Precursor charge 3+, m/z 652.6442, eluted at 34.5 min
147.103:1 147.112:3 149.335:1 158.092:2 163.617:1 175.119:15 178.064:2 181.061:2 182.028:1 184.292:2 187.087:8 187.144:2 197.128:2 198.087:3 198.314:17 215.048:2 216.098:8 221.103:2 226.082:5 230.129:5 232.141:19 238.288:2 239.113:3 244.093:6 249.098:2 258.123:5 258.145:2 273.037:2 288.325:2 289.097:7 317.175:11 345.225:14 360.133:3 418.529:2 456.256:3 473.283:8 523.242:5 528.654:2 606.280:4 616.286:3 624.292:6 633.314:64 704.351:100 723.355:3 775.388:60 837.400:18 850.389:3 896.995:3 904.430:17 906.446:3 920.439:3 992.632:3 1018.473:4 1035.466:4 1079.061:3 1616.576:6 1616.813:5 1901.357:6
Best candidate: AWQHTVNTNEAAC[Carbamidomethyl]QIGR
Probability: 99%
Molecular formula: C81H126N28O27S
Theoretical neutral mass: 1954.9068 Da
Mass error: +2.0 ppm
Matched intensity: 80%
Cleavages seen: 14 of 16
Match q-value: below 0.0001
Order not fixed by the main ion series: A1-W2, Q3-H4
Ions assigned: 158.092: y1-NH3 | 175.119: y1 | 198.087: int. NT-H2O | 216.098: int. NT | 221.103: int. HT-H2O | 226.082: int. NE-H2O | 230.129: a2 | 232.141: y2 | 239.113: int. HT | 244.093: int. NE | 258.123: b2 | 289.097: int. C[Carbamidomethyl]Q | 345.225: y3 | 360.133: int. AC[Carbamidomethyl]Q | 456.256: y4-NH3 | 473.283: y4 | 523.242: b4 | 606.280: b5-H2O | 616.286: y5-NH3 | 624.292: b5 | 633.314: y5 | 704.351: y6 | 723.355: b6 | 775.388: y7 | 837.400: b7 | 904.430: y8 | 920.439: b8-H2O | 1018.473: y9 | 1035.466: b9-NH3

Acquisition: The specimen is from Schistosoma mansoni. Sample details: material: esophageal fragment; time: adult, 45 days after mouse infection. Enzyme used for proteolysis: trypsin.